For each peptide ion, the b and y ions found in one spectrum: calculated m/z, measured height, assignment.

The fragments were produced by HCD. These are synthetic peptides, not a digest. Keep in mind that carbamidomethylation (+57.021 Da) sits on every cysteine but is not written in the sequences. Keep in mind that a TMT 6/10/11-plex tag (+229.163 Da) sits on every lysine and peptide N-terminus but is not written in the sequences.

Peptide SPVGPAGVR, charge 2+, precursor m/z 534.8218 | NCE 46
175.119[1000] (y1);274.187[40] (y2);317.202[560] (b1);331.209[90] (y3);402.246[40] (y4);414.255[40] (b2)
499.299[140] (y5);513.323[220] (b3);556.320[290] (y6);570.345[810] (b4);655.389[120] (y7);738.435[130] (b6)
752.441[460] (y8);795.456[200] (b7)

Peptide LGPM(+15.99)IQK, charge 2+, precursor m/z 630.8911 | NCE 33
343.254[1000] (b1);376.276[720] (y1);400.276[500] (b2);431.257[90] (y5++);459.768[70] (y6++);504.334[370] (y2)
617.418[150] (y3);644.364[100] (b4);757.448[90] (b5);861.507[170] (y5);885.507[120] (b6);918.528[380] (y6)

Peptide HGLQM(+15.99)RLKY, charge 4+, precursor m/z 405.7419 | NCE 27
182.081[98] (y1);184.118[439] (b1++);212.629[219] (b2++);269.171[98] (b3++);333.200[98] (b4++);367.229[293] (b1)
404.766[73] (y4++);424.251[829] (b2);478.283[293] (y5++);480.295[73] (b8+++);537.335[244] (b3);539.339[146] (y2)
542.313[1000] (y6++);598.855[122] (y7++);627.366[171] (y8++);652.423[49] (y3)

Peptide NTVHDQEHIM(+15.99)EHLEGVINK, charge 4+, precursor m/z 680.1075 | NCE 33
302.205[64] (y3++);341.198[64] (b4++);376.276[426] (y1);398.711[106] (b5++);462.740[128] (b6++);490.319[936] (y2)
527.262[213] (b7++);544.329[106] (b3);572.937[489] (b12+++);595.791[149] (b8++);603.403[787] (y3);610.632[192] (b13+++)
652.333[128] (b9++);653.646[575] (b14+++);672.653[1000] (b15+++);702.471[106] (y4);705.676[319] (b16+++);743.370[106] (b17+++)
759.493[426] (y5);790.372[213] (b11++);796.415[149] (b5);832.953[64] (y12++);858.902[213] (b12++);888.535[340] (y6)
1001.619[64] (y7)

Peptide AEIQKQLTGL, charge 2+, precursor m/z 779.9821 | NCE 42
132.102[20] (y1);189.123[40] (y2);290.171[30] (y3);301.207[420] (b1);403.255[50] (y4);430.250[1000] (b2)
514.829[330] (b5++);543.334[370] (b3);565.361[230] (y8++);578.858[560] (b6++);635.400[150] (b7++);671.393[340] (b4)
685.924[60] (b8++);714.435[40] (b9++);888.572[140] (y6);1016.630[50] (y7);1129.714[30] (y8);1258.757[20] (y9)

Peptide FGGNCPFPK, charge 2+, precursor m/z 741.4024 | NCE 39
376.276[150] (y1);377.239[210] (b1);434.260[100] (b2);473.328[1000] (y2);491.282[90] (b3);605.324[200] (b4)
620.397[50] (y3);717.450[170] (y4);765.355[180] (b5);862.408[20] (b6);877.480[30] (y5);1009.476[70] (b7)
1105.566[30] (y8)

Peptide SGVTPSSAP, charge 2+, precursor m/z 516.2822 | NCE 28
116.071[910] (y1);187.108[170] (y2);458.225[30] (y5);473.292[150] (b3);574.340[1000] (b4);758.425[110] (b6)
845.457[280] (b7);916.494[740] (b8)